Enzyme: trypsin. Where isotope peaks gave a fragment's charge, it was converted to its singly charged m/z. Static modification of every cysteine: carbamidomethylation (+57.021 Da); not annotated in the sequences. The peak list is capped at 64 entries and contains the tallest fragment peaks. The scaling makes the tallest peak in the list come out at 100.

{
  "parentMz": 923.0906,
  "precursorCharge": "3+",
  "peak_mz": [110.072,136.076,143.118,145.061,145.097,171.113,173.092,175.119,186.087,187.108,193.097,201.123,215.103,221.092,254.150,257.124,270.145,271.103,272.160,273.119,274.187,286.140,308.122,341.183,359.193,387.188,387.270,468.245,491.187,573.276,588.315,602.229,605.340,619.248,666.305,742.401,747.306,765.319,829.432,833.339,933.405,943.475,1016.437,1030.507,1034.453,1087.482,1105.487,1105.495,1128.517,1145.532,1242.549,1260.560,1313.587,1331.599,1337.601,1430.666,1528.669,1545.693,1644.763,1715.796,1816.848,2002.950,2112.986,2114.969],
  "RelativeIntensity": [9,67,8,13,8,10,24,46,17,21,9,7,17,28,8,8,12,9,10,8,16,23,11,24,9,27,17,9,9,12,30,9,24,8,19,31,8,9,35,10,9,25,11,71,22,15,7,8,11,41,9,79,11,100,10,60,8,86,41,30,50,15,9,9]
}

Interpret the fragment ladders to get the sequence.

Precursor neutral mass is 2766.250 Da (m/z 923.0906, charge state 3+).

y-ion series, C-terminus onward, starting at 19.018 (water plus a proton):
y1 175.119: +156.101 = R
y2 274.187: +99.068 = V
y3 387.270: +113.083 = L/I
y? 605.340: +218.070 = a gap that fits A + M(+15.99), or M + S (order open)
y? 742.401: +137.061 = H
y? 829.432: +87.031 = S
y? 943.475: +114.043 = N
y? 1030.507: +87.032 = S
y? 1145.532: +115.025 = D
y? 1260.560: +115.028 = D
y? 1331.599: +71.039 = A
y? 1430.666: +99.067 = V
y? 1545.693: +115.027 = D
y? 1644.763: +99.070 = V
y? 1715.796: +71.033 = A
y? 1816.848: +101.052 = T
y? 2002.950: +186.102 = a gap that fits S + V (order open)
Interval from the last y ion to the full peptide (MH+): 764.31 = a gap, left open

b series | from N-terminus | start H+ (1.007):
b2 221.092: +220.085 = a gap that fits G + Y (order open)
b3 308.122: +87.030 = S
b? 765.319: +457.197 = a gap, left open
b? 1337.601: +572.282 = a gap, left open

Combined: {220.085}S{457.197}{186.102}TAVDVADDSNSH{218.070}LVR. These steps give only the mass of each gap. Mass does not tell L from I, so L stands for either.

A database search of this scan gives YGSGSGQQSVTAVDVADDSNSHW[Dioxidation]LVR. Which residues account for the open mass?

220.085 = YG (calculated 220.085)
457.197 = GSGQQ (calculated 457.192)
186.102 = SV (calculated 186.100)
218.070 = W[Dioxidation] (calculated 218.069)
The whole peptide comes to 2766.248 Da, against 2766.250 measured.

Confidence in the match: probable, 90%
Ions assigned: [(110.072, "immonium H"), (136.076, "immonium Y"), (143.118, "int AV-CO"), (145.061, "int GS"), (145.097, "int TA-CO"), (171.113, "int AV"), (173.092, "int TA"), (175.119, "y(1)"), (186.087, "int GQ"), (187.108, "int SV"), (193.097, "a(2)"), (201.123, "int VT"), (215.103, "int VD"), (221.092, "b(2)"), (254.150, "int VTA-H2O"), (257.124, "int QQ"), (272.160, "int VTA"), (273.119, "int SGQ"), (274.187, "y(2)"), (286.140, "int AVD"), (308.122, "b(3)"), (359.193, "int SVTA"), (387.188, "int TAVD"), (387.270, "y(3)"), (491.187, "b(6)-H2O"), (573.276, "y(9)++"), (588.315, "y(4)-NH3"), (605.340, "y(4)"), (619.248, "b(7)-H2O"), (666.305, "y(11)++"), (742.401, "y(5)"), (747.306, "b(8)-H2O"), (765.319, "b(8)"), (829.432, "y(6)"), (933.405, "b(10)-H2O"), (943.475, "y(7)"), (1030.507, "y(8)"), (1034.453, "b(11)-H2O"), (1105.487, "b(12)-H2O"), (1128.517, "y(9)-NH3"), (1145.532, "y(9)"), (1242.549, "y(10)-H2O"), (1260.560, "y(10)"), (1313.587, "y(11)-H2O"), (1331.599, "y(11)"), (1337.601, "b(14)"), (1430.666, "y(12)"), (1528.669, "y(13)-NH3"), (1545.693, "y(13)"), (1644.763, "y(14)"), (1715.796, "y(15)"), (1816.848, "y(16)"), (2002.950, "y(18)"), (2112.986, "y(19)-H2O")]